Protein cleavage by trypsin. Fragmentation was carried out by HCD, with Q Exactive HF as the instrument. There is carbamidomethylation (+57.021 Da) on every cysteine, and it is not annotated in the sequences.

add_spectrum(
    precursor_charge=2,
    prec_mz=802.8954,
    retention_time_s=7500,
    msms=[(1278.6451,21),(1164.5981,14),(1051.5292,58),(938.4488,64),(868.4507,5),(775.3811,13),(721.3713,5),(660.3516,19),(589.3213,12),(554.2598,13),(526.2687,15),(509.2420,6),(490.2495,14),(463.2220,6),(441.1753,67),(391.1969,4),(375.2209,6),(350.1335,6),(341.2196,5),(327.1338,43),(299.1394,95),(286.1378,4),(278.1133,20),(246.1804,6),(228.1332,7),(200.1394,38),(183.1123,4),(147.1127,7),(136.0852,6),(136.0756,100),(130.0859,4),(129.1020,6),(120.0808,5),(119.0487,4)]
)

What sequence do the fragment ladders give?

Taking the precursor at m/z 802.8954 with its charge of 2+, we get a neutral mass of 1603.776 Da.

y series | from C-terminus | start H2O + H+ (19.018):
y1 147.1127: +128.0949 = K
y2 246.1804: +99.0677 = V
y3 375.2209: +129.0405 = E
y4 490.2495: +115.0286 = D
y5 589.3213: +99.0718 = V
y6 660.3516: +71.0303 = A
y7 775.3811: +115.0295 = D
y8 938.4488: +163.0677 = Y
y9 1051.5292: +113.0804 = L/I
y10 1164.5981: +113.0689 = L/I
y11 1278.6451: +114.0470 = N
Whole peptide (MH+) minus the last y ion: 326.14 = a gap consistent with Y + Y

b series, N-terminal end first, starting from the mass of a proton (1.007):
b2 327.1338: +326.1265 = a gap consistent with Y + Y
b3 441.1753: +114.0415 = N
b4 554.2598: +113.0845 = L/I

Together the steps give <gap 326.1265>NLLYDAVDEVK, with each open stretch written as its mass. L stands for leucine or isoleucine, which have the same mass.

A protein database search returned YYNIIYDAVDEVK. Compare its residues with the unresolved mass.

326.1265 Da is YY, whose residues add up to 326.127.
Its calculated mass is 1603.777 Da, and the precursor gives 1603.776.

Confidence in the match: 99%
Assignments: 147.11 y1; 246.18 y2; 375.22 y3; 490.25 y4; 589.32 y5; 660.35 y6; 775.38 y7; 938.45 y8; 1051.53 y9; 526.27 y9++; 1164.60 y10; 1278.65 y11; 721.37 y12++; 327.13 b2; 441.18 b3; 554.26 b4; 129.10 y1-H2O; 130.09 y1-NH3; 299.14 a2; 200.14 int. NI-CO; 228.13 int. NI; 278.11 int. YN; 286.14 int. DAV; 341.22 int. NII; 350.13 int. YDA; 391.20 int. YNI; 136.08 Y immonium